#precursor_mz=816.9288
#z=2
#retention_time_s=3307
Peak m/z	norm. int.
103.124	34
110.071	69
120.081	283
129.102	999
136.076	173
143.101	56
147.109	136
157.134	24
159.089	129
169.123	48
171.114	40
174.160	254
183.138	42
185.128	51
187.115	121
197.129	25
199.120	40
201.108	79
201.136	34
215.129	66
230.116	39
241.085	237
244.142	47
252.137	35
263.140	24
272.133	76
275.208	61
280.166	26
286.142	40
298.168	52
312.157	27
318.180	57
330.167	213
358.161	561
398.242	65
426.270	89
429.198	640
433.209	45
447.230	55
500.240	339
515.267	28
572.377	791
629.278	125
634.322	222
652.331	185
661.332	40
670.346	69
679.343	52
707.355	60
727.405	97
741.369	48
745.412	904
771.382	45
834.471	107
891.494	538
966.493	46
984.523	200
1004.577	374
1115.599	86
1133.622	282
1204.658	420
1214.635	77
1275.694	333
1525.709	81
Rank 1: (ac)-TDVAAELGFDPSLKK, 99%
Formula: C73H117N17O25
Theoretical neutral mass: 1631.8407 Da
Mass error: +1.5 ppm
Bonds covered: 8 of 14
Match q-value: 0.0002
Precursor neutral mass: 1631.843 Da
Order taken from the database: T1-V3, F9-D10, P11-L13
Interpreted peaks:
| m/z | ion |
|---|---|
| 275.208 | y2 |
| 572.377 | y5 |
| 834.471 | y7 |
| 891.494 | y8 |
| 1004.577 | y9 |
| 1133.622 | y10 |
| 1204.658 | y11 |
| 1275.694 | y12 |
| 358.161 | b3 |
| 429.198 | b4 |
| 500.240 | b5 |
| 629.278 | b6 |
| 129.102 | y1-H2O |
| 241.085 | b2-H2O |
| 330.167 | a3 |
| 171.114 | int VA |
| 286.142 | int DVA |
| 318.180 | int LGF |
| 426.270 | int PSLK |
| 433.209 | int LGFD |
| 120.081 | imm. F |

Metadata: The peptides result from digestion with trypsin.